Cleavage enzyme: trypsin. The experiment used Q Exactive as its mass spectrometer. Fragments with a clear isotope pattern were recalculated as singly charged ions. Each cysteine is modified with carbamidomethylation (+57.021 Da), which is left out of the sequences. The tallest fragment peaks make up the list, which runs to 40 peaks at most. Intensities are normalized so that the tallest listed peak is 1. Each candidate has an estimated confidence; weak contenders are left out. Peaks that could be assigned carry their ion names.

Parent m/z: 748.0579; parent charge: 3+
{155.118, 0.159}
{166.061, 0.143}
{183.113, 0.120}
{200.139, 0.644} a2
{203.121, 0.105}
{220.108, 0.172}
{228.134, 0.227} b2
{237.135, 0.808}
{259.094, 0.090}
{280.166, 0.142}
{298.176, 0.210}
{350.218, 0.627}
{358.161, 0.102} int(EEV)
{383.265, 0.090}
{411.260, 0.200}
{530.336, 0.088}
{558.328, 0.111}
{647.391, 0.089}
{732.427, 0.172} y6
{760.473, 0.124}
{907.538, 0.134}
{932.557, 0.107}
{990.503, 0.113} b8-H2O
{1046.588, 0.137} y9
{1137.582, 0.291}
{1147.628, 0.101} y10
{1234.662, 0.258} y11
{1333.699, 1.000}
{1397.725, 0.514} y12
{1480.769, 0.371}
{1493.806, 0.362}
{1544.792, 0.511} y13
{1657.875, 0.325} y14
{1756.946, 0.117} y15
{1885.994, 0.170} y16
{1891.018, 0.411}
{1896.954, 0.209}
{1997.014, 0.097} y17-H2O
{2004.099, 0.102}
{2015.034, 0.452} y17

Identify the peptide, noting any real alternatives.
NIEEVLFYSTSNLKDLQTK (prob. 99%)

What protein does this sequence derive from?
PB1 domain-containing protein (NEMVEDRAFT_v1g243127, A7S631), residues 490 to 508.